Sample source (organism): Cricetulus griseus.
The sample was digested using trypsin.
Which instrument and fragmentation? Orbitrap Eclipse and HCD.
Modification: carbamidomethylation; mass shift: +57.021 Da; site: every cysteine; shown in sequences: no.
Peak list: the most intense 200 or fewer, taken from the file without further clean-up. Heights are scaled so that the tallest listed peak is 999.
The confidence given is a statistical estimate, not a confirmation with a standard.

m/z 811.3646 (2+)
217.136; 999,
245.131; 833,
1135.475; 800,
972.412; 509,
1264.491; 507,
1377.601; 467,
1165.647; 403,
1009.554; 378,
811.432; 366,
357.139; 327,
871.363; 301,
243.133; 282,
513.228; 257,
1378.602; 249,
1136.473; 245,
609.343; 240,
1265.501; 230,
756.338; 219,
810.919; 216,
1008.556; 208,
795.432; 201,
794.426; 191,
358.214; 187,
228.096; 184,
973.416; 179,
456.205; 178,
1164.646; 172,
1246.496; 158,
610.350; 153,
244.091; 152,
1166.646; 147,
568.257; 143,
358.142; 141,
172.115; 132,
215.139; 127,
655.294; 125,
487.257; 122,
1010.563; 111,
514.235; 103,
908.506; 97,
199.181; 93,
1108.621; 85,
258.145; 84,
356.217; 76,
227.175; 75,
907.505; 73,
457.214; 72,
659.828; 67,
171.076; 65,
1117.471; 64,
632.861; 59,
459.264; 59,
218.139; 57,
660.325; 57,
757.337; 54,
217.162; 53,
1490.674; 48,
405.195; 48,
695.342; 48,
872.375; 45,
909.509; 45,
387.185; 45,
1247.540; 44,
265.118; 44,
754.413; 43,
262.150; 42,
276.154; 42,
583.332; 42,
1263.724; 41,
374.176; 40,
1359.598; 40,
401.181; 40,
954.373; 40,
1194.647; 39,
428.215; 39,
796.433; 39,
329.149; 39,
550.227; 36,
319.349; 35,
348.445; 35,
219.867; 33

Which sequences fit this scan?
MLLEYTDTSYEEK
Estimated confidence: 0.99

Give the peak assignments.
LL-28 internal 199.181, LE-28 internal 215.139, a2 217.136, a2 13C 218.139, LL internal 227.175, LE internal 243.133, b2 245.131, y2-18 258.145, YT internal 265.118, y2 276.154, LLE internal 356.217, b3 358.214, y3-18 387.185, y3 405.195, a4 459.264, b4 487.257, y4 568.257, y5 655.294, y6 756.338, y6 13C 757.337, y7 871.363, y8 972.412, y8 13C 973.416, y9-18 1117.471, y9 1135.475, y9 13C 1136.473, y10-18 1246.496, y11-18 1359.598, y11 1377.601, y11 13C 1378.602, y12 1490.674

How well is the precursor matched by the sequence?
The theoretical value, m/z 811.3687, yields a relative error of -5.1 ppm.